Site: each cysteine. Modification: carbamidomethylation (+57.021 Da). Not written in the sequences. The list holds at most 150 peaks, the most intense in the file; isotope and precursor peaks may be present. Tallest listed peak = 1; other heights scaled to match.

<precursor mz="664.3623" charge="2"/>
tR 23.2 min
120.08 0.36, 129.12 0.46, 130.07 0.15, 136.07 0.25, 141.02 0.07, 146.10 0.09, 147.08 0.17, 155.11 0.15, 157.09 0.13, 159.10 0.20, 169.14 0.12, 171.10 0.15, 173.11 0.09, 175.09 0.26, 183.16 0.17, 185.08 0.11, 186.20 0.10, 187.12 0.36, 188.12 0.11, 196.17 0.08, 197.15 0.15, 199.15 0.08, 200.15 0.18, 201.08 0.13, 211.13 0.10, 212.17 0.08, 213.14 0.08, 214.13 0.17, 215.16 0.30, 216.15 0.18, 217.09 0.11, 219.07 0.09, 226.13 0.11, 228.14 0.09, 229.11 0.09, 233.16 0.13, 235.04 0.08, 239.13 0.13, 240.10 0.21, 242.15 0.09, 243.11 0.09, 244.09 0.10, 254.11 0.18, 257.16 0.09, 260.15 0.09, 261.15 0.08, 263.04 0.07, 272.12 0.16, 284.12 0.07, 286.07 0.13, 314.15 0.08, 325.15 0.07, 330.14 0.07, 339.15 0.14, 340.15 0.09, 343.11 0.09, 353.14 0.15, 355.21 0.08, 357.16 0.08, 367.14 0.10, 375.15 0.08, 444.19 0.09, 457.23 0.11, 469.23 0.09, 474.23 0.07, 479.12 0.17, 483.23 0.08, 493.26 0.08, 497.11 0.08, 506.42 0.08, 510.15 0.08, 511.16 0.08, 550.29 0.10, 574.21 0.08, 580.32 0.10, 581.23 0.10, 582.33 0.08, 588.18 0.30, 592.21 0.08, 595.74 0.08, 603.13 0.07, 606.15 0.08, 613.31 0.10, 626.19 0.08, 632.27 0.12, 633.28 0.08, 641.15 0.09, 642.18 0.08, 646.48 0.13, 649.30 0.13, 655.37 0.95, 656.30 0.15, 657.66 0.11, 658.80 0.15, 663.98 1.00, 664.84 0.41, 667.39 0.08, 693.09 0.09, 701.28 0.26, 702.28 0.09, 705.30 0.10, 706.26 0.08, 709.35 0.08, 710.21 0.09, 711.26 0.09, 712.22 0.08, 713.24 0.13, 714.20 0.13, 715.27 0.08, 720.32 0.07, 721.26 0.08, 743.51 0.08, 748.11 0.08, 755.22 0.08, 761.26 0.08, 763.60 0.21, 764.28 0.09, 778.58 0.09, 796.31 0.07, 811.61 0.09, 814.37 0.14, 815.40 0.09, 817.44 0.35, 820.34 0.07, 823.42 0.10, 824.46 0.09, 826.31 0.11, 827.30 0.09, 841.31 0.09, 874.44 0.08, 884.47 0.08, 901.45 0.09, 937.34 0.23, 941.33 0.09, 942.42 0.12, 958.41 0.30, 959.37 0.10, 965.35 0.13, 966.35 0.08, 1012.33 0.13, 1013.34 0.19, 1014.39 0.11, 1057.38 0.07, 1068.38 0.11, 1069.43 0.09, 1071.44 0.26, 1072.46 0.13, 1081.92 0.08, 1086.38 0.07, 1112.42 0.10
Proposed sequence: QQLGSILMNAPR, high, 99%
Mods: none | Formula: C56H98N18O17S | Error: +1.7 ppm | Matched intensity: 21% | Cleavages seen: 10 of 11 | Protein: General transcription factor IIH subunit 3 (Tfb4, Q8SZ89) | Protein positions: 103-114
Interpreted peaks: 175.09 y1+, 272.12 y2+, 343.11 y3+, 457.23 y4+, 588.18 y5+, 701.28 y6+, 814.37 y7+, 901.45 y8+, 958.41 y9+, 1071.44 y10+, 254.11 y2-H2O+, 325.15 y3-H2O+, 796.31 y7-H2O+, 240.10 b2-NH3+, 353.14 b3-NH3+, 497.11 b5-NH3+, 229.11 a2+, 655.37 p-H2O++, 702.28 y6+ isotope, 815.40 y7+ isotope, 959.37 y9+ isotope, 1072.46 y10+ isotope

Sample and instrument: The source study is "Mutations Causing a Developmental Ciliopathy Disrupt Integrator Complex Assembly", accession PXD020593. Species in the dataset: Drosophila melanogaster and Homo sapiens. Proteolysis was carried out with trypsin. Acquisition was done on Orbitrap Fusion. Low-resolution MS/MS; allow 0.5 m/z on fragment masses.